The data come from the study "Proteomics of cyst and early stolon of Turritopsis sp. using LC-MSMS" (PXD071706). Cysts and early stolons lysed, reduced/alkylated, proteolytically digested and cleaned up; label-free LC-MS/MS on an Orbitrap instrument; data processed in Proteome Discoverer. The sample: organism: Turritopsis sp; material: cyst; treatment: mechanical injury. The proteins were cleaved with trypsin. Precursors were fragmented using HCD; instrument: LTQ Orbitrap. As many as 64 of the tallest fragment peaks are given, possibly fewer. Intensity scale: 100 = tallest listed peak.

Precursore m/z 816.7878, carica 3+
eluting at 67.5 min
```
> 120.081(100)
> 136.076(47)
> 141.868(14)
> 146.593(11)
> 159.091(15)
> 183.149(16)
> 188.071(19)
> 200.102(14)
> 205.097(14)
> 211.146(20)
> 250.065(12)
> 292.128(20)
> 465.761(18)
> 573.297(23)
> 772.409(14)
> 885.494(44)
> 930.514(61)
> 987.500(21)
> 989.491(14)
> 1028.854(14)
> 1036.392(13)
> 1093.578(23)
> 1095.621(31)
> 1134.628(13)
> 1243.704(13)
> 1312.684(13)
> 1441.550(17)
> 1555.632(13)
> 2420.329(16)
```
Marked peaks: 573.297 [y5]; 930.514 [y8]; 465.761 [y8^2]; 1093.578 [y9]; 772.409 [b7]; 885.494 [b8]; 1095.621 [b10]; 183.149 [int. IP-28]; 211.146 [int. IP]; 120.081 [imm. F]; 136.076 [imm. Y]
Candidate sequences:
1. SPFLQAQIPLFLYPFLHTTSK (prob. 90%)
Mods: none
Formula: C120H178N26O29
Calculated mass: 2447.3253 Da
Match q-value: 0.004